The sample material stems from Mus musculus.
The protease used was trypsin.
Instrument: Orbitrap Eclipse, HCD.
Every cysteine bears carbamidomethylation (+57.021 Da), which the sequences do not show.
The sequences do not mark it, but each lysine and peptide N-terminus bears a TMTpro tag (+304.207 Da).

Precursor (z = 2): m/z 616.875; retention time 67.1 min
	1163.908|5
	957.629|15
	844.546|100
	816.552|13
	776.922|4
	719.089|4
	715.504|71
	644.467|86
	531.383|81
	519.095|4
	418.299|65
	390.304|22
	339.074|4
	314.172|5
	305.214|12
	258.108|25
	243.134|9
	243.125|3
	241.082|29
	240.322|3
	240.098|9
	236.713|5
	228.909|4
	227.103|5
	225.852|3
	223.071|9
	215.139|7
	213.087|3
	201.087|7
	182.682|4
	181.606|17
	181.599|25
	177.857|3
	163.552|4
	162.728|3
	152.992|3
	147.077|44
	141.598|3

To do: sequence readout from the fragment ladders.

The precursor m/z of 616.875 at charge 2+ translates to a neutral mass of 1231.735 Da.

Reading the b ions from the N-terminus, with a proton (1.007) as the start:
b1 418.299: +417.292 = L/I with the terminal +304.21
b2 531.383: +113.084 = L/I
b3 644.467: +113.084 = L/I
b4 715.504: +71.037 = A
b5 844.546: +129.042 = E
b6 957.629: +113.083 = L/I
The gap from the last b ion to the whole peptide (MH+, less water) is 257.10, which corresponds to a gap, perhaps A + W, or C(+57.02) + P, or E + Q

Reading, N- to C-terminus: LLLAEL[257.10 Da] (unresolved stretches are given as masses). Read L as L or I.

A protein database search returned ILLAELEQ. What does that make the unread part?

EQ weighs 257.101, for the gap of 257.10.
Peptide mass: 1231.735 Da (calculated).

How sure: 0.99
Fragment matches: y1 at 147.08; int AE at 201.09; int EL-CO at 215.14; int EL at 243.13; y2-H2O at 258.11; cleaved tag at 305.21; int LAE at 314.17; a1 at 390.30; b1 at 418.30; b2 at 531.38; b3 at 644.47; b4 at 715.50; a5 at 816.55; b5 at 844.55; b6 at 957.63